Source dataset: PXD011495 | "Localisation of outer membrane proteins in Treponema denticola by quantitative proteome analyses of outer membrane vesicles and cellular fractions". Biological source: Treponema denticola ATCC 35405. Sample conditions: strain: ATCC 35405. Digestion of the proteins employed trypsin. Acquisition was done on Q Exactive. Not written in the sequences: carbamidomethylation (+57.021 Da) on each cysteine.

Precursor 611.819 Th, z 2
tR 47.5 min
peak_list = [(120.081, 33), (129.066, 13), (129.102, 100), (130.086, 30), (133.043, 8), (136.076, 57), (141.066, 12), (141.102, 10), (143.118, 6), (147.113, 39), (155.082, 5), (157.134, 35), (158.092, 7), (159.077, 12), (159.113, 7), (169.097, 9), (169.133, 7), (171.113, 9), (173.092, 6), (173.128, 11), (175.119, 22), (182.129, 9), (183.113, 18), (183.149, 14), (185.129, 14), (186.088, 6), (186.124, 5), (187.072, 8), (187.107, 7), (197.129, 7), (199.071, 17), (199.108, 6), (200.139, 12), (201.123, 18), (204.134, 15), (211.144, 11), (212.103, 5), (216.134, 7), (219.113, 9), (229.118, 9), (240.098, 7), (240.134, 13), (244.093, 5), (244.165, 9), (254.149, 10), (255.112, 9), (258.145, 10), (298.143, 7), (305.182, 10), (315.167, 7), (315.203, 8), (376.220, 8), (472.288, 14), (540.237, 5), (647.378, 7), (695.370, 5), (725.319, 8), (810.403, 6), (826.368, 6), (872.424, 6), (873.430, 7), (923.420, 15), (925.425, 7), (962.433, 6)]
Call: AILDDFSKEGK, high
Elemental formula: C54H87N13O19 | Theoretical neutral mass: 1221.6241 Da | Bonds covered: 6 of 10 | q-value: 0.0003 | Source protein: Putative ABC transporter ATP-binding protein TDE_2132 (TDE_2132, Q73KT5) | Measured neutral mass: 1221.623 Da | Order not shown by the fragments: A1-I2, F6-E9
Identified fragments: immonium F 120.081, y1-18 129.102, y1-17 130.086, y1 147.113, a2 157.134, b2 185.129, y2-18 186.124, y2-17 187.107, y2 204.134, y3-18 315.167, y6 695.370, y7 810.403, b8-17 873.430, y8 925.425